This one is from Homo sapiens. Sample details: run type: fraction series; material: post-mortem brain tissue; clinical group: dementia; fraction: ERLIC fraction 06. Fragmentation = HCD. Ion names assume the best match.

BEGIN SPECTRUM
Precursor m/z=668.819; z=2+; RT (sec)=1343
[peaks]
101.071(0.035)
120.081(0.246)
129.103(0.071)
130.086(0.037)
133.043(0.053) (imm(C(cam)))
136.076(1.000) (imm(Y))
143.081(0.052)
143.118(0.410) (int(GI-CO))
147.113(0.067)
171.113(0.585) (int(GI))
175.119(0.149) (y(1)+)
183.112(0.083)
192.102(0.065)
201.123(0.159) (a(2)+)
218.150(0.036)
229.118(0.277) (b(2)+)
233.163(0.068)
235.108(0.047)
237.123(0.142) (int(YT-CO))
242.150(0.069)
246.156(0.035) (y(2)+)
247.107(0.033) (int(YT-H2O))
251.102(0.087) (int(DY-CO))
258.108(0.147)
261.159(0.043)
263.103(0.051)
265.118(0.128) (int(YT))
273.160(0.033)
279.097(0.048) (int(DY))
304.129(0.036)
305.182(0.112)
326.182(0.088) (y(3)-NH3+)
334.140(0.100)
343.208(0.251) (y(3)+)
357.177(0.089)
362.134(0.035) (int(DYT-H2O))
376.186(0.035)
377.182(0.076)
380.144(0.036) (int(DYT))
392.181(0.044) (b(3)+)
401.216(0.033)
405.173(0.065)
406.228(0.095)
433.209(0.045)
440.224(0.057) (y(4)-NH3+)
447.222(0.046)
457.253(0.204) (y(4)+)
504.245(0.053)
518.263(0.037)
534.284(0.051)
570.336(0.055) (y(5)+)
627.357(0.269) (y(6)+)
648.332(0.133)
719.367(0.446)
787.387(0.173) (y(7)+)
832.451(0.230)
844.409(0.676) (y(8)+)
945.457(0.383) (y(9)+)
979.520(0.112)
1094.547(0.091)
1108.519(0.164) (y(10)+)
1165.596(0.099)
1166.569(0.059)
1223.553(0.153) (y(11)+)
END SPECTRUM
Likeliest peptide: IDYTGC[+57.0215]GINPAR
Posterior probability: 99%
Lower-ranked matches: n/a
PTMs: carbamidomethylation on C6 | Chemical formula: C56H89N17O19S | Intensity explained: 64% | Bonds covered: 11 of 11 | From protein: Aquaporin-1 (AQP1, P29972) | Protein positions: 184-195 | Precursor neutral mass: 1335.623 Da | Residues the ladder does not order: none